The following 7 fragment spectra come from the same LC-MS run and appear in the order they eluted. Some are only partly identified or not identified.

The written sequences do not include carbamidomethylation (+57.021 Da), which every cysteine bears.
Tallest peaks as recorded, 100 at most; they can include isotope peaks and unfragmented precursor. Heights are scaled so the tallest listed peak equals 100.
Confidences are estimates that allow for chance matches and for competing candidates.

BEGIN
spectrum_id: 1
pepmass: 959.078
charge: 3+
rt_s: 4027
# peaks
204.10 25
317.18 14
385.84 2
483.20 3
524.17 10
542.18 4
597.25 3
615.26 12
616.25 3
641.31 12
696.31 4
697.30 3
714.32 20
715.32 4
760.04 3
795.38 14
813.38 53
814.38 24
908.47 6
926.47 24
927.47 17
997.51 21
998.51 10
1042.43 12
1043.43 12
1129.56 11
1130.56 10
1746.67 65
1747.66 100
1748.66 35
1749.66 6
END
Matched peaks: no ion series assigned
Best candidate: unknown

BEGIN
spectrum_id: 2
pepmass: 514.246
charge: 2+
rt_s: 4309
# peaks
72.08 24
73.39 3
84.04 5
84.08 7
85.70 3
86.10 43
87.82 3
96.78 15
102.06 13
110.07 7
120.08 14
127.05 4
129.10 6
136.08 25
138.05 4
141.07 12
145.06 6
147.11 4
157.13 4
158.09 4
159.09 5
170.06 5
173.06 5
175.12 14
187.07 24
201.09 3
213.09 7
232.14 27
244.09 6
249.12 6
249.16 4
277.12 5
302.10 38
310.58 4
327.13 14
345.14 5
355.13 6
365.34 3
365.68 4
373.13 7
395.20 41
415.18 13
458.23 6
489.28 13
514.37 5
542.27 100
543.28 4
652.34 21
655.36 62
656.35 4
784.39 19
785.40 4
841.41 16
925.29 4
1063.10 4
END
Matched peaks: no ion series assigned
Best candidate: unidentified

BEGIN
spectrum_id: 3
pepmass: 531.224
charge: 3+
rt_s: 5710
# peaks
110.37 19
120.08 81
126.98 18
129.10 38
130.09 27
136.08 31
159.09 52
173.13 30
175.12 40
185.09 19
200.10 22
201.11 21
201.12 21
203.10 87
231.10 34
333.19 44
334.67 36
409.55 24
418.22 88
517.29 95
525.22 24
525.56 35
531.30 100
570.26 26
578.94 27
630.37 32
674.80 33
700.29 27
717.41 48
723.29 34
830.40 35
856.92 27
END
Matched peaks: no ion series assigned
Best candidate: unknown

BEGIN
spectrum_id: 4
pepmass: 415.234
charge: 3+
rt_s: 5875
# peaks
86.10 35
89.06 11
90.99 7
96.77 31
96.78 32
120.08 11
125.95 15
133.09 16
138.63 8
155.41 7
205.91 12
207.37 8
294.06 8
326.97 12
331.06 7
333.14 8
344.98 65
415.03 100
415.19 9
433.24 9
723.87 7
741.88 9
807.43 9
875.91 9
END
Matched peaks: no ion series assigned
Best candidate: unassigned

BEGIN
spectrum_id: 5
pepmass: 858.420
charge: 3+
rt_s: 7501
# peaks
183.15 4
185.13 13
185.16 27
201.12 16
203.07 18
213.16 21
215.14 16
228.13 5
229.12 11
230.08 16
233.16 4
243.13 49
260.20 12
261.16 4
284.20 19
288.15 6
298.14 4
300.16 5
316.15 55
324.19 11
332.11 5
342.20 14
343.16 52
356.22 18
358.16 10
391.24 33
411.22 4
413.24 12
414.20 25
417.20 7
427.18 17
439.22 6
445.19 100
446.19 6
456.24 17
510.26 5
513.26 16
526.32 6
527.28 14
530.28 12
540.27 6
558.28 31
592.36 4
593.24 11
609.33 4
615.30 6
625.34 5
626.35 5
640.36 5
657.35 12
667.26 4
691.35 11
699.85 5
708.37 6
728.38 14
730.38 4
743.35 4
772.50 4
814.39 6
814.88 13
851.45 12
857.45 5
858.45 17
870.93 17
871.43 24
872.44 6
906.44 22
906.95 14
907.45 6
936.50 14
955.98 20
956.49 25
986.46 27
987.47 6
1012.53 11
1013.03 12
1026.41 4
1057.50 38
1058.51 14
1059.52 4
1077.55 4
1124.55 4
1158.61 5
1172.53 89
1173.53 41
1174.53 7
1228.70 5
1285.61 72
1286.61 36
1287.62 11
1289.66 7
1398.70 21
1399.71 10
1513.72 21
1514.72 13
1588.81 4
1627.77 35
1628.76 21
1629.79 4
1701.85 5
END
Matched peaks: no ion series assigned
Best candidate: unassigned

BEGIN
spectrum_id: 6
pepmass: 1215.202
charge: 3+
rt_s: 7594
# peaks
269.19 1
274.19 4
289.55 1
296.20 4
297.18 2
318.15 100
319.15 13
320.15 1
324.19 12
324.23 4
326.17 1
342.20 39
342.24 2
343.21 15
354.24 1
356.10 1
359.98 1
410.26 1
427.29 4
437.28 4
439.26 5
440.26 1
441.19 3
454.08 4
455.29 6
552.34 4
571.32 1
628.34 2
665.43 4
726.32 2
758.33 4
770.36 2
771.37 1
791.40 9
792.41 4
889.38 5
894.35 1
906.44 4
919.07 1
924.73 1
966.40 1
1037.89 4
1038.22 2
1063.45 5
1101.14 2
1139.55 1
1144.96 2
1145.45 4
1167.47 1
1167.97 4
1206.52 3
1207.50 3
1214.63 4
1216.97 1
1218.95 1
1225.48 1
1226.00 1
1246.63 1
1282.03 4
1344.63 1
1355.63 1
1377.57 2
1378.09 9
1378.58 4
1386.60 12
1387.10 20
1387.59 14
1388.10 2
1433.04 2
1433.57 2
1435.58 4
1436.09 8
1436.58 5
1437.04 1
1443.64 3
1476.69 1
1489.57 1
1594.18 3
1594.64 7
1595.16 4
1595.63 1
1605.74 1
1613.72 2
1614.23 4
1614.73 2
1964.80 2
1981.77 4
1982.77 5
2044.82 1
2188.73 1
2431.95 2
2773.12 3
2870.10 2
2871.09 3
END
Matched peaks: no ion series assigned
Best candidate: no peptide assigned

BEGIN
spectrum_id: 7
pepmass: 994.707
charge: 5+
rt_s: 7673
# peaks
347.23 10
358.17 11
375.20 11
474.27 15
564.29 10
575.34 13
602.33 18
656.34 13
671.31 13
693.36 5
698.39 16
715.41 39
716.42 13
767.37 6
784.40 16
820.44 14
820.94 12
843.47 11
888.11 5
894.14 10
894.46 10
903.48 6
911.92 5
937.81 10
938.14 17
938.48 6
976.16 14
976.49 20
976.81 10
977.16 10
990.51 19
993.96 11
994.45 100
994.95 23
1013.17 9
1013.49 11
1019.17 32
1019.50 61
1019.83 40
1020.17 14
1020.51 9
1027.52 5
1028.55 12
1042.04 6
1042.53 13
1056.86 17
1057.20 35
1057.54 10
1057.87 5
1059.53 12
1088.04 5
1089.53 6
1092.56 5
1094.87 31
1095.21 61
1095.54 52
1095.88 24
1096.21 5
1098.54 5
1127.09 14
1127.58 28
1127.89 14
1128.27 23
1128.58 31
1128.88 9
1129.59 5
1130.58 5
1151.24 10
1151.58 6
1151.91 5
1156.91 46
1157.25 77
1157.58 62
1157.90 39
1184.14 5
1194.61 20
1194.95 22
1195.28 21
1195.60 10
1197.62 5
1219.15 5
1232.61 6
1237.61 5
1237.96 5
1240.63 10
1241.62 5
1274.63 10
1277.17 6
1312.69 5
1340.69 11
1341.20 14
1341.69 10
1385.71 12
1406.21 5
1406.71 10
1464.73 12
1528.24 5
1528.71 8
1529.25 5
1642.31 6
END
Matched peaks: no ion series assigned
Best candidate: no confident match

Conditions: The study covers Escherichia coli and Bacillus subtilis subsp. subtilis 6051-HGW. Enzyme: trypsin. Fragmentation by HCD; spectra measured on Q Exactive Plus.